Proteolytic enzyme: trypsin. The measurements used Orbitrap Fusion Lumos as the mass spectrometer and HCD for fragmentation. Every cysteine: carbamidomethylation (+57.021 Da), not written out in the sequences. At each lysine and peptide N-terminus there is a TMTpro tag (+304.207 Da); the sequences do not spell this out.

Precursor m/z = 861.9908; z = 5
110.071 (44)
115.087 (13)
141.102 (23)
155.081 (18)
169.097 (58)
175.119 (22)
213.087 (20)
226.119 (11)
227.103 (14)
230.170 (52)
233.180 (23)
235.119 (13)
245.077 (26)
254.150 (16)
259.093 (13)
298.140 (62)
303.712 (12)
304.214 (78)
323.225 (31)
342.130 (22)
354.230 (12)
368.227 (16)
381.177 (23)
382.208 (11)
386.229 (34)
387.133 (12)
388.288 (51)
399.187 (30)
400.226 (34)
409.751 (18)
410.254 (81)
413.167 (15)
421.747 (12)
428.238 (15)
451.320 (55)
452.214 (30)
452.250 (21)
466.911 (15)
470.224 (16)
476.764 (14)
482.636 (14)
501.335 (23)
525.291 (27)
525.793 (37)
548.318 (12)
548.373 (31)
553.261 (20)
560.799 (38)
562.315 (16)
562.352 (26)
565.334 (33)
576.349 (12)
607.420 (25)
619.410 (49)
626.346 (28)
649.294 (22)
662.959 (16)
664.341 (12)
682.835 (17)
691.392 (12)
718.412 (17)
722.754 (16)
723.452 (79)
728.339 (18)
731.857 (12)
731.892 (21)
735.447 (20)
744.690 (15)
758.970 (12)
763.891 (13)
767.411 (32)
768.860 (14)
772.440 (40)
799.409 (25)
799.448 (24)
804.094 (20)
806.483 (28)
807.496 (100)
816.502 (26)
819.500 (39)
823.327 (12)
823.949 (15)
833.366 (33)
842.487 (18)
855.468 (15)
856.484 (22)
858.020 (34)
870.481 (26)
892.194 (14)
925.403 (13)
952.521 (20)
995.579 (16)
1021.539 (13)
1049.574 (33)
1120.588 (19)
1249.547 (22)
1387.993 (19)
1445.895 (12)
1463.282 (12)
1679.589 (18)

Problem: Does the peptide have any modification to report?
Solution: Yes. Mods: oxidation on M1, oxidation on M10 and phosphorylation on S22.

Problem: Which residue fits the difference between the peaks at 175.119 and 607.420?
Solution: gap=432.301; residue=lysine (K) with a TMTpro tag; residue mass=432.302

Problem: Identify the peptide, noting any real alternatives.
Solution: M(+15.99)LPHAPGVQM(+15.99)QAIPEDAVHEDS(+79.97)GDEDGEDPDKR
Confidence: high, 90%
Not ruled out: none in contention

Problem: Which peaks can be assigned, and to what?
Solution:
imm(H)	110.071
y1	175.119
APG internal	226.119
PGV internal	254.150
y2 2+	304.214
PED internal	342.130
PGVQ internal	382.208
b4 2+	400.226
y4 2+	410.254
PEDA internal	413.167
b1	452.250
b2-CH4SO	501.335
y7 2+	560.799
b8 2+	562.315
b2	565.334
y2	607.420
b9 2+	626.346
PEDAVH internal	649.294
y9 2+	682.835
b4-CH4SO	735.447
b11 2+	763.891
y11 2+	768.860
b12 2+	799.409
b4	799.448
b5-CH4SO	806.483
y4	819.500
a5	842.487
b5	870.481
y14-H3PO4 2+	925.403
y7	1120.588
y20-H3PO4 2+	1249.547